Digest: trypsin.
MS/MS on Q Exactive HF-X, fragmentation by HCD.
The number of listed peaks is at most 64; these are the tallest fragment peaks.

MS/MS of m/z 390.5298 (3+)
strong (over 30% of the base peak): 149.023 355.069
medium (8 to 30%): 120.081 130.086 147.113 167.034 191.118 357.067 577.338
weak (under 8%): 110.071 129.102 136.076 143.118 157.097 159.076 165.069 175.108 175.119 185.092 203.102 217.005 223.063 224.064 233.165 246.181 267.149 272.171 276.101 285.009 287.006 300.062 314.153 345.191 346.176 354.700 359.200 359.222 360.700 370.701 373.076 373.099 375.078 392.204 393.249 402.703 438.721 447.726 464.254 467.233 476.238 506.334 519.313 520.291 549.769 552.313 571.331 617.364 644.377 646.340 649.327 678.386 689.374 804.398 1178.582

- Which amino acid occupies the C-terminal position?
  K, lysine.

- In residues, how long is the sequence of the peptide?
  Its length is 8 residues.

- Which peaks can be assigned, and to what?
  147.113 y1, 552.313 y3, 689.374 y4, 345.191 y4++, 804.398 y5, 402.703 y5++, 476.238 y6++, 549.769 y7++, 129.102 y1-H2O, 130.086 y1-NH3, 467.233 y6-H2O++, 191.118 a2, 110.071 Imm-H, 120.081 Imm-F, 136.076 Imm-Y

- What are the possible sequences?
  AFFDHK[GG]YK
Confidence: confident

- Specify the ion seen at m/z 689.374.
  m/z 689.374, ion y4, the last 4 residues (HKYK), charge 1+.

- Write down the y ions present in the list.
  y1, y3, y4, y5, y6 and y7.

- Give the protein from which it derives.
  Uncharacterized protein (A0A0F7SSD1), residues 508 to 515.

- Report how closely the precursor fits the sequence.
  The deviation from the calculated m/z of 390.5295 is +0.9 ppm.